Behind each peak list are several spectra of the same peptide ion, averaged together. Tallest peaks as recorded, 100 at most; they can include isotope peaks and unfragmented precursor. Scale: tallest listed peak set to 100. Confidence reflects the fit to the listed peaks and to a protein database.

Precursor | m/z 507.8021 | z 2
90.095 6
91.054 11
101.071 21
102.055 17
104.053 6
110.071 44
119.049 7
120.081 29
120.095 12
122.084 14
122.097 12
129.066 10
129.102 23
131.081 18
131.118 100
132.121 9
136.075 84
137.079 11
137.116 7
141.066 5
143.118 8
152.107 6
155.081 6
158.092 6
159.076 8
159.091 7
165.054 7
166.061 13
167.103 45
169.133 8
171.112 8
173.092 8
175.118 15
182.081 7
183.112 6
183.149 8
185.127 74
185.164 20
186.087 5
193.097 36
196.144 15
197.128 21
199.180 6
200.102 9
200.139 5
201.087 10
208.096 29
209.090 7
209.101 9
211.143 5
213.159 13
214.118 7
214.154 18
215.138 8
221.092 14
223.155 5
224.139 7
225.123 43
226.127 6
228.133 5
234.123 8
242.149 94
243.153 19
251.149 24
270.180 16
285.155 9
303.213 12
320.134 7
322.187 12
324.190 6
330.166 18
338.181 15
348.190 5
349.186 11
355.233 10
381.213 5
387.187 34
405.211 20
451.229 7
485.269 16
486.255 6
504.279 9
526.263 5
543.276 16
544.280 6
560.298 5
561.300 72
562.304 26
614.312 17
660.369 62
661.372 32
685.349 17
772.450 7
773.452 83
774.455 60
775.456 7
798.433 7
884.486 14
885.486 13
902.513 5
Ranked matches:
* LQLVGVGYR(+10.01) | very high, 99%
Theoretical neutral mass: 1013.5897 Da | Bond coverage: 7 of 8 | Source protein: Large ribosomal subunit protein uL6 (rplF, P0AG55) | Protein positions: 87-95 | Species: Escherichia coli | Stretches of unproven order: L1-Q2
Interpreted peaks:
y1 185.127
y2 348.190
y3 405.211
y4 504.279
y5 561.300
y6 660.369
y7 773.452
b2 242.149
b3 355.233
y8-NH3 884.486
b2-H2O 224.139
b2-NH3 225.123
a2 214.154
int(GVG) 214.118
int(LVG) 270.180
imm(Q) 101.071
imm(Y) 136.075
imm(Y) isotope 137.079
b2-NH3 isotope 226.127
b2 isotope 243.153
y5 isotope 562.304
y6 isotope 661.372
y7 isotope 774.455
y7 2nd isotope 775.456
y8-NH3 isotope 885.486

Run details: Sampled organism(s): Escherichia coli. How were the ions fragmented? By HCD.